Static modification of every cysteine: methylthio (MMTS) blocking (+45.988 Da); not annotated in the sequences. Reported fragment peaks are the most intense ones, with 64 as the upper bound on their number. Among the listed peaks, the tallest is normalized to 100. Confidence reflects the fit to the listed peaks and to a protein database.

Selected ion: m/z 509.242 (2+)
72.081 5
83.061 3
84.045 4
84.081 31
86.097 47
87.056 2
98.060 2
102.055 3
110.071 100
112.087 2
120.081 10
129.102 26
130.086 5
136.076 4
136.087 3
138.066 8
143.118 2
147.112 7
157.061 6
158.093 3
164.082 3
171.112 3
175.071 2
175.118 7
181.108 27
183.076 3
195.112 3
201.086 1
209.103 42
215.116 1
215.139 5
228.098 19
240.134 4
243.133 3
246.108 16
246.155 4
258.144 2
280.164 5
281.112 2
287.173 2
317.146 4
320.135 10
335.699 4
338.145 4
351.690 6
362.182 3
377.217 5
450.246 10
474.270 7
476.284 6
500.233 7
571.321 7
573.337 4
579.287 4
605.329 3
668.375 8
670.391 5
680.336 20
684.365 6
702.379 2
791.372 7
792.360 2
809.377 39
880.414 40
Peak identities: 175.118 (y1 +R), 450.246 (y4 +AFG), 579.287 (y5 +E), 680.336 (y6 +T), 809.377 (y7 +E), 880.414 (y8 +A), 209.103 (b2 +HA), 338.145 (b3 +E), 158.093 (y1-NH3), 215.116 (y2-NH3), 362.182 (y3-NH3), 791.372 (y7-H2O), 181.108 (a2), 500.233 (precursor-H2O++), 183.076 (int. AE-H2O), 201.086 (int. AE), 84.045 (imm E-H2O), 102.055 (imm E), 110.071 (imm H), 112.087 (imm R-NH3), 120.081 (imm F)
ID: HAETEAFGR
Estimated confidence: near certain, 99%
Other candidates: -
Mods: none; Bonds covered: 6 of 8; Protein: Mannan polymerase II complex ANP1 subunit (ANP1, P32629); Protein's organism: Saccharomyces cerevisiae; Measured neutral mass: 1016.469 Da

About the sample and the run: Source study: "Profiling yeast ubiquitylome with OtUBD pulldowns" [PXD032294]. This one is from Saccharomyces cerevisiae. Digest: trypsin. Acquired on Q Exactive.